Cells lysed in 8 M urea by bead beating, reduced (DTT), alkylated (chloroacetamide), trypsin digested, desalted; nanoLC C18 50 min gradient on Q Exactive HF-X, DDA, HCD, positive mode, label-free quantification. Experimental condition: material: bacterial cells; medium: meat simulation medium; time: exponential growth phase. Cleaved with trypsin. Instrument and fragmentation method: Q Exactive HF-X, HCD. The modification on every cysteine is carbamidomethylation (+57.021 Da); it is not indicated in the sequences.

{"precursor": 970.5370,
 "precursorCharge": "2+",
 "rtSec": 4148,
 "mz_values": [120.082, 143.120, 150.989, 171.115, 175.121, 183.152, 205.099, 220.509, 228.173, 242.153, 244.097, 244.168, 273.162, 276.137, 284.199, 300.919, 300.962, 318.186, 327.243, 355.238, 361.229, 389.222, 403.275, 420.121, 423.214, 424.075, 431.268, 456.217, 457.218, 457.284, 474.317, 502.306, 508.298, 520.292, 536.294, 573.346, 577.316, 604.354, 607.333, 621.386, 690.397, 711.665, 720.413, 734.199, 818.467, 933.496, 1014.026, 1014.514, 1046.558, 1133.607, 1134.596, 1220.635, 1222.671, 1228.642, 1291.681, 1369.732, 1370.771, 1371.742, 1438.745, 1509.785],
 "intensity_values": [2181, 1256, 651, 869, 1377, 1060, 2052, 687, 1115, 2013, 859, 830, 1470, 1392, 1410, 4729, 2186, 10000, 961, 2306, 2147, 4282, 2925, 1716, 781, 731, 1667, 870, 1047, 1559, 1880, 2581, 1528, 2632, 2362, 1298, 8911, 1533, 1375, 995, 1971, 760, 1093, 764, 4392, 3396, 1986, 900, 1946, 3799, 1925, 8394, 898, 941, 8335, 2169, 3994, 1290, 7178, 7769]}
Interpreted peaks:
| m/z | ion |
|---|---|
| 175.121 | y1 +R |
| 520.292 | y4 +PFT |
| 577.316 | y5 +G |
| 690.397 | y6 +I |
| 818.467 | y7 +Q |
| 933.496 | y8 +D |
| 1046.558 | y9 +L |
| 1133.607 | y10 +S |
| 1220.635 | y11 +S |
| 1291.681 | y12 +A |
| 1438.745 | y13 +F |
| 1509.785 | y14 +A |
| 205.099 | b2 +FG |
| 318.186 | b3 +L |
| 431.268 | b4 +I |
| 502.306 | b5 +A |
| 720.413 | b7 +FA |
| 403.275 | a4 |
| 143.120 | GL-CO internal |
| 171.115 | GL internal |
| 242.153 | QI internal |
| 244.097 | DQ internal |
| 284.199 | GLI internal |
| 355.238 | GLIA internal |
| 120.082 | immonium F |
Ranking:
  FGLIAFASSLDQIGPFTR 0.90
Calculated monoisotopic mass: 1939.0203 Da
Matched intensity: 62%
Precursor neutral mass: 1939.059 Da
Residues the ladder does not order: F1-G2, P15-T17